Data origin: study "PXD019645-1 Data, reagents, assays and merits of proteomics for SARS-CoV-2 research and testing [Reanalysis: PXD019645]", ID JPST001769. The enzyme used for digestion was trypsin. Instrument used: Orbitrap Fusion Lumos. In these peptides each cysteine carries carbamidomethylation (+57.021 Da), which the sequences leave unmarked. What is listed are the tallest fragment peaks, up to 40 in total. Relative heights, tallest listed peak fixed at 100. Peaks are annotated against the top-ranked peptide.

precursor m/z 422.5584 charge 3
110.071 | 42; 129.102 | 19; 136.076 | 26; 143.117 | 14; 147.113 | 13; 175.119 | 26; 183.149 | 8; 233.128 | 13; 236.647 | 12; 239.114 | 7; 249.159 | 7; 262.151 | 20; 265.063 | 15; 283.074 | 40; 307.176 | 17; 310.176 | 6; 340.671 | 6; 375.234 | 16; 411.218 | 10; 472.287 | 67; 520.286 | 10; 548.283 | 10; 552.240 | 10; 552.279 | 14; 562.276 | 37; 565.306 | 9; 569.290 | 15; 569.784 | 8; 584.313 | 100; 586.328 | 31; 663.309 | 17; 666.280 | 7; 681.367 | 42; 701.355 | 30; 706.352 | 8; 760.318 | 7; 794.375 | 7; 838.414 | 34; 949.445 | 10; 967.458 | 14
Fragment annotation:
- y1+ +R, 175.12
- y2+ +S, 262.15
- y3+ +I, 375.23
- y4+ +P, 472.29
- y4++, 236.65
- y5+ +N, 586.33
- y6+ +D, 701.36
- y7+ +H, 838.41
- y8+ +E, 967.46
- y10++ +GI, 569.29
- b5+, 565.31
- b6++ +D, 340.67
- b7+ +N, 794.38
- y8-H2O+, 949.45
- b5-NH3+, 548.28
- b6-NH3+, 663.31
- immonium H, 110.07
Call: KGIEHDNPISR, probability 0.99
PTMs: none | Calculated mass: 1264.6524 Da | Mass error: +0.8 ppm | Explained intensity: 46% | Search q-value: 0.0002 | Observed mass: 1264.653 Da